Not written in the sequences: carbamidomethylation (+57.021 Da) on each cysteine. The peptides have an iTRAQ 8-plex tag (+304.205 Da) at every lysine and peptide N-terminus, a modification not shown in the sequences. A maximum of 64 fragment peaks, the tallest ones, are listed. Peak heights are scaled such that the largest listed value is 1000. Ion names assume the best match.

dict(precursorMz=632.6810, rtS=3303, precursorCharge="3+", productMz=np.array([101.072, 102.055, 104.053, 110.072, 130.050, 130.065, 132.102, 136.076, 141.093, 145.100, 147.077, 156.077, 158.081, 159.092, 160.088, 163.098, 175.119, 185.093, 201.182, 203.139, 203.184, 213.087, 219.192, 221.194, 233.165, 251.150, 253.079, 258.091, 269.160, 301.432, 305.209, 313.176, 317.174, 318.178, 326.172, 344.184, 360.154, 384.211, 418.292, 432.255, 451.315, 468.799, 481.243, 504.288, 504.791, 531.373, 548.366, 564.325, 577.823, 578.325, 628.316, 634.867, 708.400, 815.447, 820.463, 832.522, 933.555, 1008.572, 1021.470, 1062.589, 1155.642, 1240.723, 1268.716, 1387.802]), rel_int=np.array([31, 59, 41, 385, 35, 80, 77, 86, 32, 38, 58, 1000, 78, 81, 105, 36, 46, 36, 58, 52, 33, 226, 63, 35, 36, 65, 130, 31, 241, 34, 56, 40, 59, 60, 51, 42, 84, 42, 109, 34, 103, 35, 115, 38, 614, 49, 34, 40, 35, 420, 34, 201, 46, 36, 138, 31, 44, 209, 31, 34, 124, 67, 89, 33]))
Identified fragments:
* 156.077 = y(1) +H
* 269.160 = y(2) +L
* 481.243 = y(4) +PD
* 1008.572 = b(6)
* 504.791 = b(6)++
* 1155.642 = b(7) +F
* 578.325 = b(7)++
* 1268.716 = b(8) +L
* 634.867 = b(8)++
* 708.400 = b(9)++ +F
* 251.150 = y(2)-H2O
* 1240.723 = a(8)
* 185.093 = internal PD-CO
* 213.087 = internal PD
* 326.172 = internal PDL
* 360.154 = internal FPD
* 110.072 = Imm-H
Rank 1: RIFATDFLFPDLH (99%)
Mods: only the fixed ones | Elemental formula: C84[13C]7H134N21[15N]O22 | Precursor error: -1.9 ppm | Bond coverage: 6 of 12 | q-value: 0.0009 | From protein: Oplophorus-luciferin 2-monooxygenase non-catalytic subunit (C7M84_006062, A0A423TG08) | Species: Penaeus vannamei | Precursor neutral mass: 1895.021 Da | Stretches of unproven order: R1-D6, P10-D11

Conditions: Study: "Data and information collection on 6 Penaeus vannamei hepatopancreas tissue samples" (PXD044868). This sample is of Penaeus vannamei origin. The sample: material: hepatopancreas; treatment: white spot syndrome virus infection; time: 12 h post infection. Proteolysis was carried out with trypsin. Spectrometer: Q Exactive HF.